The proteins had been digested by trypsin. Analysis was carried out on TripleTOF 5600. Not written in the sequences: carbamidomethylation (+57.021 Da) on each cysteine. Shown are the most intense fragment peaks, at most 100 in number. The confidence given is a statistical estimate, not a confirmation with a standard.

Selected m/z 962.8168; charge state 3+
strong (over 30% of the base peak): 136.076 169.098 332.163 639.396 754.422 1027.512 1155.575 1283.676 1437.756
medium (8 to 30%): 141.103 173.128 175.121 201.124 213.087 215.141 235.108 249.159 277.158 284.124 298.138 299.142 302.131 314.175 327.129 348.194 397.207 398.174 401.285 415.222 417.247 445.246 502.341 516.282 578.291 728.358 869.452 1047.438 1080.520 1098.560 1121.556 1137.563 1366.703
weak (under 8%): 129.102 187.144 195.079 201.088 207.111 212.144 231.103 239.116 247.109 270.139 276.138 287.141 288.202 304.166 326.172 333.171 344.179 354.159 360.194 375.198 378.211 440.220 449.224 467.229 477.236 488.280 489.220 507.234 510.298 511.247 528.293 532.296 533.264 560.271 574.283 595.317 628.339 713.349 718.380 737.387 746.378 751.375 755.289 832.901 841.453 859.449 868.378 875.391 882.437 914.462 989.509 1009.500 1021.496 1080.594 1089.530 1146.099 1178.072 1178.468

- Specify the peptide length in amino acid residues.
  26 residues long.

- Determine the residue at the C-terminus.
  Arginine, written R.

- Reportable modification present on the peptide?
  Yes, the peptide has oxidation on M14.

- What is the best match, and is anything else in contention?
  #1 SIPAYLAETLYYAM[+15.9949]KGAGTDDHTLIR - 99%

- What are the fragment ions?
  175.121	y1
288.202	y2
401.285	y3
502.341	y4
639.396	y5
754.422	y6
869.452	y7
1027.512	y9
1098.560	y10
1155.575	y11
578.291	y11(2+)
1283.676	y12
751.375	y14(2+)
832.901	y15(2+)
1021.496	y18(2+)
1121.556	y20(2+)
1178.072	y21(2+)
201.124	b2
1009.500	b19(2+)
737.387	y6-NH3
477.236	y8-NH3(2+)
1137.563	y11-H2O
1366.703	y13-CH4SO
989.509	y18-CH4SO(2+)
173.128	a2
326.172	ETL-H2O internal
332.163	PAY internal
344.179	ETL internal
348.194	AYL internal
398.174	YYA internal
415.222	LAET internal
440.220	LYY internal
445.246	IPAY internal
516.282	PAYLA internal
136.076	Y immonium

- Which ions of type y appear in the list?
  y1, y2, y3, y4, y5, y6, y7, y9, y10, y11, y12, y14, y15, y18, y20 and y21.

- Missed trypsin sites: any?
  Missed after K15; count 1.

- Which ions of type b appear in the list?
  b2 and b19.

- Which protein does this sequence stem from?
  Annexin (ANXA5, G1TED6), residues 246 to 271.